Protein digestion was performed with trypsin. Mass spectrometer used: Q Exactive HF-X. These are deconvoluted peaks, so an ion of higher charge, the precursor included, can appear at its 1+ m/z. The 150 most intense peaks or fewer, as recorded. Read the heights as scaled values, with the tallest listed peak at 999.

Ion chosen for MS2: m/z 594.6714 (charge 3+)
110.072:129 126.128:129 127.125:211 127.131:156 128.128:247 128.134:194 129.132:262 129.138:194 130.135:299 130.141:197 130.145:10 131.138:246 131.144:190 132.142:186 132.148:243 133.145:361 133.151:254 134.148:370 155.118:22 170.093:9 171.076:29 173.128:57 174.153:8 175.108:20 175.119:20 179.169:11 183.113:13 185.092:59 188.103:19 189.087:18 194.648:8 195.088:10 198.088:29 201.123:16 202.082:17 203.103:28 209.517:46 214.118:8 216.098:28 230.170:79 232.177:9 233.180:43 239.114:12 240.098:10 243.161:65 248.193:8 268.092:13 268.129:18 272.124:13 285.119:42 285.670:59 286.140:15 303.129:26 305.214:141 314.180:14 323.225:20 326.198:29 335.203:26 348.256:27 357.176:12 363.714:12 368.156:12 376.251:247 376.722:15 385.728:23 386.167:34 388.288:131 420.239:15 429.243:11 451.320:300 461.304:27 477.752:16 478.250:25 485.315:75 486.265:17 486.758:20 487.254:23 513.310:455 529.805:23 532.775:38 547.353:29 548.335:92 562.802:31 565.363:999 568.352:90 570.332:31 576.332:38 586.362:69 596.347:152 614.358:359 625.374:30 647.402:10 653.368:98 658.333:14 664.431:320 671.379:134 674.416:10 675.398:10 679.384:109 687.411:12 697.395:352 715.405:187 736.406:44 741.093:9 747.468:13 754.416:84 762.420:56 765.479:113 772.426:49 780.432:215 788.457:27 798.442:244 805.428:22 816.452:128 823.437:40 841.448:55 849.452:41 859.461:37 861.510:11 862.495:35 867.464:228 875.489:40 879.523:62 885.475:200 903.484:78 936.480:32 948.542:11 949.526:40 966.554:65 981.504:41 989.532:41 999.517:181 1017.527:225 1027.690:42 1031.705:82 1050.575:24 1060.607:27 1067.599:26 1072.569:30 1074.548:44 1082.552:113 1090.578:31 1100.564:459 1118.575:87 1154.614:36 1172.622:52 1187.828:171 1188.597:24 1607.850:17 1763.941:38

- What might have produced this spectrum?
  * (+304.21)-AHTTTSNTVNK(+304.21) - 99%

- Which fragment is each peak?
  451.320 = y1; 565.363 = y2; 664.431 = y3; 765.479 = y4; 879.523 = y5; 966.554 = y6; 1067.599 = y7; 376.251 = b1; 513.310 = b2; 614.358 = b3; 715.405 = b4; 816.452 = b5; 903.484 = b6; 1017.527 = b7; 1118.575 = b8; 547.353 = y2-H2O; 548.335 = y2-NH3; 647.402 = y3-NH3; 747.468 = y4-H2O; 861.510 = y5-H2O; 862.495 = y5-NH3; 948.542 = y6-H2O; 949.526 = y6-NH3; 1050.575 = y7-NH3; 596.347 = b3-H2O; 697.395 = b4-H2O; 798.442 = b5-H2O; 885.475 = b6-H2O; 999.517 = b7-H2O; 1100.564 = b8-H2O; 348.256 = a1; 485.315 = a2; 586.362 = a3; 687.411 = a4; 788.457 = a5; 875.489 = a6; 989.532 = a7; 1090.578 = a8; 171.076 = int(TS-H2O); 173.128 = int(TV-CO); 175.108 = int(TT-CO); 183.113 = int(TV-H2O); 185.092 = int(TT-H2O); 188.103 = int(NT-CO); 189.087 = int(TS); 198.088 = int(NT-H2O); 201.123 = int(TV); 202.082 = int(SN); 203.103 = int(TT); 214.118 = int(VN); 216.098 = int(NT); 239.114 = int(HT); 285.119 = int(TSN-H2O); 303.129 = int(TSN); 110.072 = imm. H; 305.214 = whole tag; 126.128 = tag reporter; 127.125 = tag reporter; 127.131 = tag reporter; 128.128 = tag reporter; 128.134 = tag reporter; 129.132 = tag reporter; 129.138 = tag reporter; 130.135 = tag reporter; 130.141 = tag reporter; 130.145 = tag reporter; 131.138 = tag reporter; 131.144 = tag reporter; 132.142 = tag reporter; 132.148 = tag reporter; 133.145 = tag reporter; 133.151 = tag reporter; 134.148 = tag reporter